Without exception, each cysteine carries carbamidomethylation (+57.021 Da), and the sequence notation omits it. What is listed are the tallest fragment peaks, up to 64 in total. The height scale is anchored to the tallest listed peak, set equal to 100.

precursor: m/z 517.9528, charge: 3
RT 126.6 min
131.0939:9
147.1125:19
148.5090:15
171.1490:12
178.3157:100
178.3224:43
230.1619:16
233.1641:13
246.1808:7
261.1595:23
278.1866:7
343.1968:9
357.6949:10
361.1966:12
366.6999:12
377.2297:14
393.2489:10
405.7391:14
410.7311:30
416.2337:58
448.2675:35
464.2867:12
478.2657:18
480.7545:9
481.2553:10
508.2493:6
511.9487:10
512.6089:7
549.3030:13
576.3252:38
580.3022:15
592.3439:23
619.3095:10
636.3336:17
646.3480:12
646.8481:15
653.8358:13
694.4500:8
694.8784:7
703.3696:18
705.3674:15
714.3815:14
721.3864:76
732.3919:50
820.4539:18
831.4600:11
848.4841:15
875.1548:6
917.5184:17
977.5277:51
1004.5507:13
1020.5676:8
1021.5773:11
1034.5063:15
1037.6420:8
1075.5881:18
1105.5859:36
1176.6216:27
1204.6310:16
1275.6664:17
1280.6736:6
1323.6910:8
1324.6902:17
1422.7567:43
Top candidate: FLAEASLVEQAFVK
Probability correct: 0.99
Monoisotopic mass: 1550.8344 Da
Share of listed intensity explained: 68%
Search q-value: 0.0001
Residues whose order the peaks leave open: none
Ion assignments:
131.0939	z1
147.1125	y1
230.1619	z2
233.1641	a2
246.1808	y2
261.1595	b2
278.1866	c2
361.1966	y6 2+
377.2297	z3
393.2489	y3
410.7311	y7 2+
448.2675	z4
464.2867	y4
478.2657	c4
511.9487	parent-H2O 3+
549.3030	c5
576.3252	z5
592.3439	y5
619.3095	b6
636.3336	c6
646.3480	y12 2+
646.8481	y12 2+ isotope
694.8784	z13 2+
703.3696	y6-H2O
705.3674	z6
714.3815	b7-H2O
721.3864	y6
732.3919	b7
820.4539	y7
831.4600	b8
848.4841	c8
917.5184	z8
977.5277	c9
1004.5507	z9
1020.5676	y9
1075.5881	z10
1105.5859	c10
1176.6216	c11
1204.6310	z11
1275.6664	z12
1323.6910	c12
1422.7567	c13

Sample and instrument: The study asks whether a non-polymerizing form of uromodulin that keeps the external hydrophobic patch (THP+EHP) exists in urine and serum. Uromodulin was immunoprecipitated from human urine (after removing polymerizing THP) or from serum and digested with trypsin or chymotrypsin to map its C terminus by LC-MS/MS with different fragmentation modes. Sample details: organism: Homo sapiens; method: Orbitrap Fusion Lumos, trypsin digest, EThcD. The protein sample was treated with trypsin for digestion. How were the ions fragmented? By EThcD.